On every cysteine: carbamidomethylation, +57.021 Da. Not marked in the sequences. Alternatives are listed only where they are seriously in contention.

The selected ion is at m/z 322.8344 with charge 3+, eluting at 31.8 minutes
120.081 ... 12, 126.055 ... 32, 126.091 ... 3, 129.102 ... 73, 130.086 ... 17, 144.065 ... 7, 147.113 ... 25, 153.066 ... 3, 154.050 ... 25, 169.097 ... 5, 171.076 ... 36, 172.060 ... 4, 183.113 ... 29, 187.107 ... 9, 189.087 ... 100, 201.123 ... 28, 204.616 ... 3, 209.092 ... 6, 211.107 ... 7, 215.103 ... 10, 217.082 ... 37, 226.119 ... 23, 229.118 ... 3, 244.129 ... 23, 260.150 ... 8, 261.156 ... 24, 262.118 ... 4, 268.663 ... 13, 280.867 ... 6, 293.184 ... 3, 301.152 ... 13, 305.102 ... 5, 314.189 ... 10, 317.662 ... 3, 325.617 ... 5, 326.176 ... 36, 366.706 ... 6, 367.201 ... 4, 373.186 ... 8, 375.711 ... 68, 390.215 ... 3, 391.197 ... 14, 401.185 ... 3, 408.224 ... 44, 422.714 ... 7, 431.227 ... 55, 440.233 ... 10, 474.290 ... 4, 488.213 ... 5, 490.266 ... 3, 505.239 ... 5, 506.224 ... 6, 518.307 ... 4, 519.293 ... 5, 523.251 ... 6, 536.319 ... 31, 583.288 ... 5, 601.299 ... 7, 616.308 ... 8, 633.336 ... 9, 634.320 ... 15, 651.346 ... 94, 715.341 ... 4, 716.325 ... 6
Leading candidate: SEVDKFNK (secure)
Molecular formula: C42H67N11O15; Calculated monoisotopic mass: 965.4818 Da; Protein match: Xanthine dehydrogenase/oxidase (XDH, P47989); Residues: 983-990; Observed mass: 965.481 Da
Peak annotations: 120.08 [F immonium], 129.10 [y1-H2O], 130.09 [y1-NH3], 147.11 [y1], 187.11 [int. VD-CO], 189.09 [a2], 201.12 [int. EV-CO], 204.62 [y3 2+], 211.11 [int. EV-H2O], 215.10 [int. VD], 217.08 [b2], 229.12 [int. EV], 244.13 [y2-NH3], 260.15 [y4-NH3 2+], 261.16 [y2], 262.12 [int. FN], 268.66 [y4 2+], 317.66 [y5-NH3 2+], 326.18 [y5 2+], 366.71 [y6-H2O 2+], 367.20 [y6-NH3 2+], 375.71 [y6 2+], 390.22 [y3-H2O], 391.20 [y3-NH3], 408.22 [y3], 431.23 [y7-H2O 2+], 440.23 [y7 2+], 490.27 [int. VDKF], 505.24 [int. DKFN], 518.31 [y4-H2O], 519.29 [y4-NH3], 536.32 [y4], 633.34 [y5-H2O], 634.32 [y5-NH3], 651.35 [y5]

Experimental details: The material is from Homo sapiens. For digestion, trypsin was used. Fragmentation technique: HCD.